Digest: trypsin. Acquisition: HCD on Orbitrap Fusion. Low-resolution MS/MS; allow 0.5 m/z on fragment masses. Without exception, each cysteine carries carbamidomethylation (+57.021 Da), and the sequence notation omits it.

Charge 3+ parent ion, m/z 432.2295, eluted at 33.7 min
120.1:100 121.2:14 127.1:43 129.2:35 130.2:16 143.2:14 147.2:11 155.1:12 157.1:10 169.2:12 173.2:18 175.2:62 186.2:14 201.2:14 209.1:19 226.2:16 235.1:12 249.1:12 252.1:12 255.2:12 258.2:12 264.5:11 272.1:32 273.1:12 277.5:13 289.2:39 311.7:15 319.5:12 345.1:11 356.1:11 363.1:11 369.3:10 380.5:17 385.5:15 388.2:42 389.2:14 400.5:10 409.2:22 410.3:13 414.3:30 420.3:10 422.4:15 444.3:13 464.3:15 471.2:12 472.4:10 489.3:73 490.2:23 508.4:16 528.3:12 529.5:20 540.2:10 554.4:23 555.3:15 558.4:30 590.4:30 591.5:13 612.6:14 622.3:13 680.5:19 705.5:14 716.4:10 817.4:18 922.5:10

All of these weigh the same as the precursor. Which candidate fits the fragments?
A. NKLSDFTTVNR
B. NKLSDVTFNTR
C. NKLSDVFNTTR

NKLSDFTTVNR, candidate A.

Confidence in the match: confident
Marked peaks:
120.1,F immonium
157.1,y1-H2O+
175.2,y1+
272.1,y2-NH3+
289.2,y2+
369.3,y6++
388.2,y3+
389.2,y3+ 13C
489.3,y4+
490.2,y4+ 13C
558.4,b5+
590.4,y5+
591.5,y5+ 13C
922.5,y8-NH3+